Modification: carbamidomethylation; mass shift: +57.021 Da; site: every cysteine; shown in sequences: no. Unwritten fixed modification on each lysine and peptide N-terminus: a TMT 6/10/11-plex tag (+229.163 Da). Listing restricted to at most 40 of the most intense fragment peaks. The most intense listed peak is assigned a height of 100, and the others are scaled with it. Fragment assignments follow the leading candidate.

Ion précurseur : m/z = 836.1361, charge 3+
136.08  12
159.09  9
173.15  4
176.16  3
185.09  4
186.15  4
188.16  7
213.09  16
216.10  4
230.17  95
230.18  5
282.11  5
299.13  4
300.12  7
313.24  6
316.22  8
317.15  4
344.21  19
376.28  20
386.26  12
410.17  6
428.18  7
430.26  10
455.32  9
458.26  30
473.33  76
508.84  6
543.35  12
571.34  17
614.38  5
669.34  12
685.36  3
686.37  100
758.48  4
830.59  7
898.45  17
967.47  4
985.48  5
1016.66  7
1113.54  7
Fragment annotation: b4 (686.37), whole tag (230.17), y2 (473.33), b2 (458.26), y1 (376.28), b1 (344.21), b6 (898.45), b3 (571.34), internal-DP (213.09), imm(Y) (136.08), a3 (543.35), b4-NH3 (669.34), a2 (430.26), imm(W) (159.09), y2-H2O (455.32), a1 (316.22), b8 (1113.54), internal-PDS (300.12), y4 (1016.66), internal-PDSQ (428.18), y3 (830.59), y4^2+ (508.84), b7 (985.48), internal-PDS-H2O (282.11), internal-SQ (216.10), b7-H2O (967.47), internal-DP-CO (185.09), internal-TLWK (758.48)
Best candidate: NNLDPDSQYTLWKPK
Confidence in the match: 0.99
Modified residues: only the fixed ones | Precursor mass error: +1.1 ppm | Explained intensity: 89% | Protein: Dehydrogenase/reductase 7 (Dhrs7, D4A0T8) | Location: 322-336 | Taxon: Rattus norvegicus | Precursor neutral mass: 2505.386 Da | Order taken from the database: P5-D6, Y9-L11

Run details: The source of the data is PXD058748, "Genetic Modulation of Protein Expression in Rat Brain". Source organism: Rattus norvegicus. The sample: material: whole brain. The digesting enzyme was trypsin. Peptides were fragmented with HCD and the spectra were recorded on Orbitrap Fusion.